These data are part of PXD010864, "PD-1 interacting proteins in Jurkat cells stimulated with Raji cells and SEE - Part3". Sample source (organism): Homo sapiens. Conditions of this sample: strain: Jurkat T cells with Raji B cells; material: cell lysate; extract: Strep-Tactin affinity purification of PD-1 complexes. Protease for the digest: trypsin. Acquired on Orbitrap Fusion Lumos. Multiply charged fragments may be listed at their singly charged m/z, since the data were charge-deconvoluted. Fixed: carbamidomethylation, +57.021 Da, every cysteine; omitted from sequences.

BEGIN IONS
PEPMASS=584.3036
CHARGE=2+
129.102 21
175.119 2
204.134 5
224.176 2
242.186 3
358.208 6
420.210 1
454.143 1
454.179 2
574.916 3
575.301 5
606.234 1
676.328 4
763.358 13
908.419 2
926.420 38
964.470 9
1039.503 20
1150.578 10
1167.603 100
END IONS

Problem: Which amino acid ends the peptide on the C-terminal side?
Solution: K, lysine.

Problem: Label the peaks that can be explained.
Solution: 204.134 -> y2; 420.210 -> y4; 676.328 -> y7; 763.358 -> y8; 926.420 -> y9; 1039.503 -> y10; 242.186 -> b2; 964.470 -> b9; 129.102 -> y1-H2O; 224.176 -> b2-H2O; 575.301 -> precursor-H2O 2+; 1167.603 -> precursor

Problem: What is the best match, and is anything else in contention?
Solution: KLYSGAQTDGK
Certainty: 99%